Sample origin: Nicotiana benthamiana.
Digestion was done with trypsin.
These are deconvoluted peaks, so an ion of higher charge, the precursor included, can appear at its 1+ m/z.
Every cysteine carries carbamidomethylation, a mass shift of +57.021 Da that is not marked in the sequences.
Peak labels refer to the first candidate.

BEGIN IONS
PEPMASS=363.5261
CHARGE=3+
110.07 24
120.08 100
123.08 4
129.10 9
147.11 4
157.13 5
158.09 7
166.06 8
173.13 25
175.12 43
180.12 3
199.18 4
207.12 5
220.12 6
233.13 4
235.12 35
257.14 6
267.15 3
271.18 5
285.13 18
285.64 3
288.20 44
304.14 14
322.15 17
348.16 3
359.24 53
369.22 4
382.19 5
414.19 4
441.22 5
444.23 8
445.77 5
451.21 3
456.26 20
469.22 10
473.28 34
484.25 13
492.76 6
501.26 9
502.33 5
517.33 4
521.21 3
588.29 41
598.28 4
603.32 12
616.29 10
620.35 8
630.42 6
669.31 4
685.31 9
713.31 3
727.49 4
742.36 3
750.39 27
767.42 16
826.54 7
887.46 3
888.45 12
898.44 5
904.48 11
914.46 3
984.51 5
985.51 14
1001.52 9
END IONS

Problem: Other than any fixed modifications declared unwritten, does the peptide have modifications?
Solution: Negative.

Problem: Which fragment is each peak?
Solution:
175.12,y1 +R
288.20,y2 +I
359.24,y3 +A
180.12,y3^2
473.28,y4 +N
620.35,y5 +F
767.42,y6 +F
904.48,y7 +H
1001.52,y8 +P
322.15,b3 +SPH
469.22,b4 +F
616.29,b5 +F
914.46,b8 +NAI
158.09,y1-NH3
271.18,y2-NH3
456.26,y4-NH3
603.32,y5-NH3
750.39,y6-NH3
887.46,y7-NH3
444.23,y7-NH3^2
984.51,y8-NH3
492.76,y8-NH3^2
304.14,b3-H2O
451.21,b4-H2O
598.28,b5-H2O
713.31,b6-NH3
441.22,a4
588.29,a5
207.12,int(PH-CO)
235.12,int(PH)
257.14,int(HF-CO)
285.13,int(HF)
382.19,int(PHF)
110.07,Imm-H
120.08,Imm-F

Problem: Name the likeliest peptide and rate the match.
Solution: SPHFFNAIR
Match confidence: 0.99

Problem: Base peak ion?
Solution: At m/z 120.08 the ion is Imm-F, which denotes the immonium ion of phenylalanine.

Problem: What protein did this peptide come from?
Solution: U2 small nuclear ribonucleoprotein A' (LOC104239324, A0A1U7XZ35, Nicotiana sylvestris), residues 12 to 20 (shared; other genes: 1).

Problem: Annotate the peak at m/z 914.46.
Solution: m/z 914.46 is b8: the first 8 residues (SPHFFNAI), charge 1+.

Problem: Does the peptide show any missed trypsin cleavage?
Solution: No missed cleavages.